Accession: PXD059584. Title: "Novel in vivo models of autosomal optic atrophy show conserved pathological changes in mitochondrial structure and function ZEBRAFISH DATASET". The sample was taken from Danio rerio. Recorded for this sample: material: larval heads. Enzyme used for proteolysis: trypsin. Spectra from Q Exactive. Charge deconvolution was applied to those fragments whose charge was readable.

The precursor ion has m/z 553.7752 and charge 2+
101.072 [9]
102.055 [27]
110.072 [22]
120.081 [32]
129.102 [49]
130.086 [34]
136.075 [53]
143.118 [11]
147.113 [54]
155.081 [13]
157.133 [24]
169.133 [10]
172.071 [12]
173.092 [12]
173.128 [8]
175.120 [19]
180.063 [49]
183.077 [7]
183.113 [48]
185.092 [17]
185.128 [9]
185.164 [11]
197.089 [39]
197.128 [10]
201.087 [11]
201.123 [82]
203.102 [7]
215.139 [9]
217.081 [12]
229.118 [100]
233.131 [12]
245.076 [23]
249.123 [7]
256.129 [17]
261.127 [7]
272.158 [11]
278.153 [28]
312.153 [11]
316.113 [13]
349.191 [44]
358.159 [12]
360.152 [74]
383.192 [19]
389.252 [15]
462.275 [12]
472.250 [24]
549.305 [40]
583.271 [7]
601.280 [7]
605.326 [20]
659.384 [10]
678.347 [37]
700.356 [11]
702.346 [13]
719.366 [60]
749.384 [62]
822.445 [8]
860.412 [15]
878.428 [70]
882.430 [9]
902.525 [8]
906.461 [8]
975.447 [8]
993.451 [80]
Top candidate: LDEAESLAMK
Assignment confidence: 99%
Modifications: none | Theoretical neutral mass: 1105.5325 Da | Precursor error: +3.0 ppm | Bond coverage: 9 of 9 | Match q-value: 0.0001 | From protein: Myosin heavy chain, fast skeletal muscle (myhb, F1QVX3) | Observed mass: 1105.536 Da
Peak identities:
101.072 [9] <?>
102.055 [27] <Imm-E>
110.072 [22] <?>
120.081 [32] <?>
129.102 [49] <y1-18>
130.086 [34] <y1-17>
136.075 [53] <?>
143.118 [11] <?>
147.113 [54] <y1>
155.081 [13] <?>
157.133 [24] <int. LA-28>
169.133 [10] <?>
172.071 [12] <?>
173.092 [12] <int. EA-28>
173.128 [8] <?>
175.120 [19] <?>
180.063 [49] <?>
183.077 [7] <int. EA-18>
183.113 [48] <?>
185.092 [17] <?>
185.128 [9] <int. LA>
185.164 [11] <?>
197.089 [39] <?>
197.128 [10] <?>
201.087 [11] <int. EA>
201.123 [82] <a2>
203.102 [7] <?>
215.139 [9] <?>
217.081 [12] <int. ES>
229.118 [100] <b2>
233.131 [12] <?>
245.076 [23] <int. DE>
249.123 [7] <?>
256.129 [17] <?>
261.127 [7] <y2-17>
272.158 [11] <int. SLA>
278.153 [28] <y2>
312.153 [11] <?>
316.113 [13] <int. DEA>
349.191 [44] <y3>
358.159 [12] <b3>
360.152 [74] <?>
383.192 [19] <?>
389.252 [15] <?>
462.275 [12] <y4>
472.250 [24] <?>
549.305 [40] <y5>
583.271 [7] <?>
601.280 [7] <?>
605.326 [20] <?>
659.384 [10] <?>
678.347 [37] <y6>
700.356 [11] <?>
702.346 [13] <?>
719.366 [60] <?>
749.384 [62] <y7>
822.445 [8] <?>
860.412 [15] <y8-18>
878.428 [70] <y8>
882.430 [9] <?>
902.525 [8] <?>
906.461 [8] <?>
975.447 [8] <y9-18>
993.451 [80] <y9>